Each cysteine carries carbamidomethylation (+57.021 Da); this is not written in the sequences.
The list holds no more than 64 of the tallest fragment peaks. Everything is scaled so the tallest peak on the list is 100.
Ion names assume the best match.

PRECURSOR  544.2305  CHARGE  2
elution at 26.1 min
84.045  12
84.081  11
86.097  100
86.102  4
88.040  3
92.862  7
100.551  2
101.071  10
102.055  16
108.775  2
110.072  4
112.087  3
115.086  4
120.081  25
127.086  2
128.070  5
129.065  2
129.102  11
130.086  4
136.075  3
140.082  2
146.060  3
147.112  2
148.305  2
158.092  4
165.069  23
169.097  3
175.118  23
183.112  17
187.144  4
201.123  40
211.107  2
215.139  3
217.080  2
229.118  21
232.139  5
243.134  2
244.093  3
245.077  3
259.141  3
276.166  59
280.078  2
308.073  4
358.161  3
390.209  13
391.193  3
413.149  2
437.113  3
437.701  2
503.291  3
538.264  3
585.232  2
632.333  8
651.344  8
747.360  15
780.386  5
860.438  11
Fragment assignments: 175.118 = y1; 276.166 = y2; 391.193 = y3; 538.264 = y4; 651.344 = y5; 780.386 = y6; 308.073 = b2; 437.113 = b3; 158.092 = y1-NH3; 259.141 = y2-NH3; 280.078 = a2; 215.139 = internal EL-CO; 217.080 = internal DT; 243.134 = internal EL; 84.045 = E-H2O immonium; 86.097 = L/I immonium; 88.040 = D immonium; 102.055 = E immonium; 112.087 = R-NH3 immonium; 120.081 = F immonium
Candidates, best first:
1) M[Oxidation]CELFDTR, confident, 99%
PTMs: oxidation on M1 | Molecular formula: C44H70N12O16S2 | Theoretical neutral mass: 1086.4474 Da | Precursor mass error: -0.9 ppm | Share of listed intensity explained: 52% | Cleavages seen: 6 of 7 | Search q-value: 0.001 | Residues whose order the peaks leave open: M1-C2

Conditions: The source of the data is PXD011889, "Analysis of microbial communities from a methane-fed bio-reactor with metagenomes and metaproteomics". The sample: organism: bioreactor microbial community (Methylocystis, Pseudoxanthomonas, Meiothermus); treatment: methane with selenate as electron acceptor. Proteins were digested with trypsin. The mass spectrometer used was Q Exactive Plus, with HCD as the fragmentation method.